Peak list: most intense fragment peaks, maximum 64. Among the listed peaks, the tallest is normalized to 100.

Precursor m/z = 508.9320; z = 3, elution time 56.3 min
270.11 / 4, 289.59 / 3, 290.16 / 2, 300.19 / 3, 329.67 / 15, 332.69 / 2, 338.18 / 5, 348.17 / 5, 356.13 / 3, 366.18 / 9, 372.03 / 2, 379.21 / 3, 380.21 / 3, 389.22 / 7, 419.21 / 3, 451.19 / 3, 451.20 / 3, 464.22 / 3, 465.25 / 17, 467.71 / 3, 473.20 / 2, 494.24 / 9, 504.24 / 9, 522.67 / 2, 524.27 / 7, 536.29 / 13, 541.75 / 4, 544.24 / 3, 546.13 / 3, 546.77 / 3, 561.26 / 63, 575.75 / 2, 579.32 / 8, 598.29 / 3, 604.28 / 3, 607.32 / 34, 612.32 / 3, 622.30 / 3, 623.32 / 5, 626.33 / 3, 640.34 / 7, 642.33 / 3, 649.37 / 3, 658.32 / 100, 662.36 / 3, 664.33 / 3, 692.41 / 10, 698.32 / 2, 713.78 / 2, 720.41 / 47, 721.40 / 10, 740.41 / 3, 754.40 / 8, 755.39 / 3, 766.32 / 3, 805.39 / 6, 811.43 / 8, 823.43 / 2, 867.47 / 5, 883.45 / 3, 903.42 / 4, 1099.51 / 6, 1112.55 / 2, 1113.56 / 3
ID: LDHVAALFPGDVDR (0.99)
Modified residues: none
Error: +0.6 ppm
Explained intensity: 66%
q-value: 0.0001
Neutral mass: 1523.774 Da
Stretches of unproven order: L1-H3, V12-R14
Fragment ions:
270.11 / 4 int PGD, 289.59 / 3 ?, 290.16 / 2 ?, 300.19 / 3 ?, 329.67 / 15 y6++, 332.69 / 2 ?, 338.18 / 5 a3, 348.17 / 5 b3-H2O, 356.13 / 3 ?, 366.18 / 9 b3, 372.03 / 2 ?, 379.21 / 3 ?, 380.21 / 3 ?, 389.22 / 7 y3, 419.21 / 3 ?, 451.19 / 3 ?, 451.20 / 3 ?, 464.22 / 3 ?, 465.25 / 17 b4, 467.71 / 3 ?, 473.20 / 2 ?, 494.24 / 9 ?, 504.24 / 9 y4, 522.67 / 2 ?, 524.27 / 7 ?, 536.29 / 13 b5, 541.75 / 4 ?, 544.24 / 3 y5-NH3, 546.13 / 3 ?, 546.77 / 3 ?, 561.26 / 63 y5, 575.75 / 2 ?, 579.32 / 8 ?, 598.29 / 3 ?, 604.28 / 3 ?, 607.32 / 34 b6, 612.32 / 3 ?, 622.30 / 3 ?, 623.32 / 5 ?, 626.33 / 3 ?, 640.34 / 7 y12-NH3++, 642.33 / 3 ?, 649.37 / 3 ?, 658.32 / 100 y6, 662.36 / 3 ?, 664.33 / 3 ?, 692.41 / 10 ?, 698.32 / 2 ?, 713.78 / 2 ?, 720.41 / 47 b7, 721.40 / 10 ?, 740.41 / 3 ?, 754.40 / 8 ?, 755.39 / 3 ?, 766.32 / 3 ?, 805.39 / 6 y7, 811.43 / 8 ?, 823.43 / 2 ?, 867.47 / 5 b8, 883.45 / 3 ?, 903.42 / 4 ?, 1099.51 / 6 ?, 1112.55 / 2 ?, 1113.56 / 3 ?

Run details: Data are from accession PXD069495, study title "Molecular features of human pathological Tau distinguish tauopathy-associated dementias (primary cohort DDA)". Species sampled: Homo sapiens. Cortex homogenised, sarkosyl-insoluble fraction isolated by ultracentrifugation, FASP trypsin digestion with acrylamide alkylation, C18 desalting; nanoElute C18 90 min gradient on timsTOF Pro in DDA-PASEF mode. Sample details: material: cerebral cortex; clinical group: Alzheimer disease; extract: sarkosyl-insoluble fraction. The peptides come from proteins digested with trypsin. Recorded on timsTOF Pro.